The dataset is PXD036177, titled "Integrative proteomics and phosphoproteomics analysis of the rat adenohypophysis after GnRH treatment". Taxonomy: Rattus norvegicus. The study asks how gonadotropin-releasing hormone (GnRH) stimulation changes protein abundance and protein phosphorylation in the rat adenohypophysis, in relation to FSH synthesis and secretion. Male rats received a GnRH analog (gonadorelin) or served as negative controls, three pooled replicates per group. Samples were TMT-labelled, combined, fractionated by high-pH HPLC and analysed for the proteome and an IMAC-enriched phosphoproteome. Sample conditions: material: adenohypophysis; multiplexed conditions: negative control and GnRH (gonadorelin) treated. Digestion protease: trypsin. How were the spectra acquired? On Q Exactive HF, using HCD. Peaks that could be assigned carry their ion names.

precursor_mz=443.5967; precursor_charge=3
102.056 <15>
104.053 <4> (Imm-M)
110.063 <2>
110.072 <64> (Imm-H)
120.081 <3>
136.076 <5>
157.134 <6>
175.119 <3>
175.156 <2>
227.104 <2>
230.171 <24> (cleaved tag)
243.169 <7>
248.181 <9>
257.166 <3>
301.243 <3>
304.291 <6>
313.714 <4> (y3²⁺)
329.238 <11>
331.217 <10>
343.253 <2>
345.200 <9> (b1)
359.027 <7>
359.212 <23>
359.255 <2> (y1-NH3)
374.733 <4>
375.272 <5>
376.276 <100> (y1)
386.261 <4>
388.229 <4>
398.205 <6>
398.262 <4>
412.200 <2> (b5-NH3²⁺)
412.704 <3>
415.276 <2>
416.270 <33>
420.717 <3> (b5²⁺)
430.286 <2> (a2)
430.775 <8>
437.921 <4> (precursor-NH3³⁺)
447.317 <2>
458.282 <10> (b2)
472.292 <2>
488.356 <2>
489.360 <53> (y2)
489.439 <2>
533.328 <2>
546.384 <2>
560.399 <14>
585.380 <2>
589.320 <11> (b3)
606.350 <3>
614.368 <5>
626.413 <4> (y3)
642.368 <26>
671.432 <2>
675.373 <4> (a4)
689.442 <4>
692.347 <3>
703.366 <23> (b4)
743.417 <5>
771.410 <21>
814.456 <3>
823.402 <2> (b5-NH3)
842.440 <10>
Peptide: (tmt)-DLMNHLK(tmt)
How sure: 95%
Modified residues: a TMT 6/10/11-plex tag on the N-terminus and a TMT 6/10/11-plex tag on K7 | Formula: C53[13C]8H103N13[15N]2O15S | Monoisotopic mass: 1327.7688 Da | Share of listed intensity explained: 52% | Backbone bonds with an ion: 6 of 6 | Taxon: Rattus norvegicus | Neutral mass: 1327.768 Da | Order taken from the database: none
Apparently also in the isolation window: (tmt)-VSPEEAIK(tmt), 3+, precursor 444.27. Ions: b2 416.270, y3 560.399, b4 642.368, y4 689.442, b5 771.410